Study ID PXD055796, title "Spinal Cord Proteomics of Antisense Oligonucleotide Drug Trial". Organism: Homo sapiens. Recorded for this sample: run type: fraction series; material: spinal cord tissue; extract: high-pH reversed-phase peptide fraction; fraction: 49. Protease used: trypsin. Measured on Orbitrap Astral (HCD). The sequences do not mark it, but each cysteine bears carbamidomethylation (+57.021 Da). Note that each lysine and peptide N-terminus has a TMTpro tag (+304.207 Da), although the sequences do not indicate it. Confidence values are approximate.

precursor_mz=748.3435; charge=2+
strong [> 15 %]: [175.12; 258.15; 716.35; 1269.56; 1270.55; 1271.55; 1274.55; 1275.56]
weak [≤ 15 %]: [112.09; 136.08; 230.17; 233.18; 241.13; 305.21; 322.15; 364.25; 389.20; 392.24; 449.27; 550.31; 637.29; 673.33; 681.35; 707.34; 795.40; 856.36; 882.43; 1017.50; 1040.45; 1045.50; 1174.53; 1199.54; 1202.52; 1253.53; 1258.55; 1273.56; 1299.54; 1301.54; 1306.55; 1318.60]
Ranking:
  SGTMNSYEM(+15.99)R	secure
Share of listed intensity explained: 50%; Bond coverage: 9 of 9; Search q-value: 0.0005; From protein: Calpain-2 catalytic subunit (CAPN2, P17655); Order not shown by the fragments: none
Interpreted peaks: 112.09 is Imm-R-NH3, 136.08 is Imm-Y, 175.12 is y1, 258.15 is y2-CH4SO, 305.21 is intact tag, 322.15 is y2, 364.25 is a1, 392.24 is b1, 449.27 is b2, 550.31 is b3, 637.29 is y5-CH4SO, 681.35 is b4, 716.35 is parent-CH4SO++, 795.40 is b5, 882.43 is b6, 1017.50 is a7, 1040.45 is y9-CH4SO, 1045.50 is b7, 1174.53 is b8